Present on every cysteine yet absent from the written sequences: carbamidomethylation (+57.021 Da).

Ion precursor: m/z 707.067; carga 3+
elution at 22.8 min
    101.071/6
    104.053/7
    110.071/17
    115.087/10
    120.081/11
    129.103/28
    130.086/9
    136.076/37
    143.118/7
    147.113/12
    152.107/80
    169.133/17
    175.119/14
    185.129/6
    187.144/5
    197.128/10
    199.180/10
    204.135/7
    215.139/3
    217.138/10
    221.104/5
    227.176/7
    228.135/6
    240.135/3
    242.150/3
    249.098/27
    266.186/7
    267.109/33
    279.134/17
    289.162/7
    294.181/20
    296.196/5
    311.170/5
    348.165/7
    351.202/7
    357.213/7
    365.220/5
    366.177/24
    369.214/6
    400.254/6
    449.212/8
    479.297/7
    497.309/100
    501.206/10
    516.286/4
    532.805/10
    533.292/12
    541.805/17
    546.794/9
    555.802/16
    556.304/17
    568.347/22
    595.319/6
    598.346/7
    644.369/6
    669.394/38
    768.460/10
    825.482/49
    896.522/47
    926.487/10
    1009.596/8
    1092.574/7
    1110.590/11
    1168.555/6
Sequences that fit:
#1 EHVTKPVVGYIAGVTAPK[+68.0262]GK 99%
Modified residues: crotonylation on K18
Formula: C98H159N25O27
Calculated mass: 2118.1837 Da
Share of listed intensity explained: 69%
Bond coverage: 13 of 19
From protein: Succinate--CoA ligase [ADP-forming] subunit alpha (sucD, P0AGF1)
Location: 224-243
Protein's organism: Escherichia coli
Residues the ladder does not order: E1-H2, T4-K5, P6-Y10
Assignments: 110.071 [imm H] | 129.103 [y1-18] | 130.086 [y1-17] | 136.076 [imm Y] | 147.113 [y1] | 169.133 [internal PV-28] | 185.129 [internal IA] | 197.128 [internal PV] | 204.135 [y2] | 228.135 [internal AGV] | 242.150 [internal IAG] | 249.098 [b2-18] | 266.186 [internal PK[+68.0262]-28] | 267.109 [b2] | 294.181 [internal PK[+68.0262]] | 296.196 [internal PVV] | 348.165 [b3-18] | 351.202 [internal PK[+68.0262]G] | 365.220 [internal APK[+68.0262]] | 366.177 [b3] | 369.214 [internal VTAP] | 400.254 [y3] | 449.212 [b4-18] | 479.297 [y4-18] | 497.309 [y4] | 546.794 [b10-18(2+)] | 555.802 [b10(2+)] | 556.304 [b10(2+) 13C] | 568.347 [y5] | 595.319 [b5] | 669.394 [y6] | 768.460 [y7] | 825.482 [y8] | 896.522 [y9] | 1009.596 [y10] | 1092.574 [b10-18] | 1110.590 [b10]

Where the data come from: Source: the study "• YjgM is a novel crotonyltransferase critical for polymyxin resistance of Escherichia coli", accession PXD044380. The biological source of the sample is Escherichia coli. Sample conditions: material: whole-cell protein; genotype: wild type; extract: crotonyl-lysine peptide enrichment. The protein sample was treated with trypsin for digestion. Instrument: Q Exactive (fragmentation by HCD).